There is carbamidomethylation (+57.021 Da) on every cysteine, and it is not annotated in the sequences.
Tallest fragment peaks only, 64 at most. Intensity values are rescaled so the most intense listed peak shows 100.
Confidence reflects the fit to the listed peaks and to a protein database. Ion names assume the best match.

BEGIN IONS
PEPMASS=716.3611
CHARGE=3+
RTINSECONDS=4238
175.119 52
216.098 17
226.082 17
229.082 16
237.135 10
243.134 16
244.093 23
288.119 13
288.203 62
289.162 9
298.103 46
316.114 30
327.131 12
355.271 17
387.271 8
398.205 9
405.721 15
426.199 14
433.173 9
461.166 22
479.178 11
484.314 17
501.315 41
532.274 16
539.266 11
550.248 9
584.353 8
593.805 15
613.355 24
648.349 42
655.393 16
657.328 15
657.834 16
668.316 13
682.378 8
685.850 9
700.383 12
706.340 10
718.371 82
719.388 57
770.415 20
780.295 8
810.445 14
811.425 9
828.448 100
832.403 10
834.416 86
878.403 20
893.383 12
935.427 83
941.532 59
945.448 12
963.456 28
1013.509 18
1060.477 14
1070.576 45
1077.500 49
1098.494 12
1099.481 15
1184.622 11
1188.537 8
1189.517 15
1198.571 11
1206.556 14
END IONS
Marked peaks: 175.119 y1; 216.098 internal SQ; 226.082 internal EN-18; 243.134 internal LE; 244.093 internal EN; 288.203 y2; 298.103 internal EDA-18; 316.114 internal EDA; 355.271 b3; 387.271 y3; 405.721 b7-18^2+; 484.314 b4; 501.315 y4; 584.353 y5-64; 613.355 b5; 648.349 y5; 655.393 y6-64; 657.328 b11^2+; 657.834 b11^2+ 13C; 682.378 b6-18; 700.383 b6; 706.340 b12-17^2+; 719.388 y6; 770.415 y7-64; 811.425 b7-17; 828.448 b7; 834.416 y7; 941.532 b8; 945.448 y8-18; 963.456 y8; 1060.477 y9-17; 1070.576 b9; 1077.500 y9; 1184.622 b10; 1188.537 y10-18; 1189.517 y10-17
Match: KLLEESQLENEDAM[+15.9949]NVLR - 99%
Modified residues: oxidation on M14 | Molecular formula: C89H151N25O34S | Theoretical neutral mass: 2146.0576 Da | Error: +1.8 ppm | Intensity explained: 67% | Backbone bonds with an ion: 15 of 17 | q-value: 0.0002 | From protein: Paramyosin (WBGene00113196, A0A2A6BN72) | Residues: 106-123 | Species: Pristionchus pacificus | Precursor neutral mass: 2146.061 Da

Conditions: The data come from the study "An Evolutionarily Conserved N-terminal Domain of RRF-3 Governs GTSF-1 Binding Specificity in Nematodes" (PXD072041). Species in the dataset: Caenorhabditis briggsae and Pristionchus pacificus. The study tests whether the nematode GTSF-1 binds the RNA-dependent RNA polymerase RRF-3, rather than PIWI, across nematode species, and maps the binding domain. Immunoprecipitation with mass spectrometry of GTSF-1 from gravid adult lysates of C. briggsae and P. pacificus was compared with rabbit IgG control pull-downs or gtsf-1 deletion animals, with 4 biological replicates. The sample was digested using trypsin. Instrument: Q Exactive Plus; fragmentation: HCD.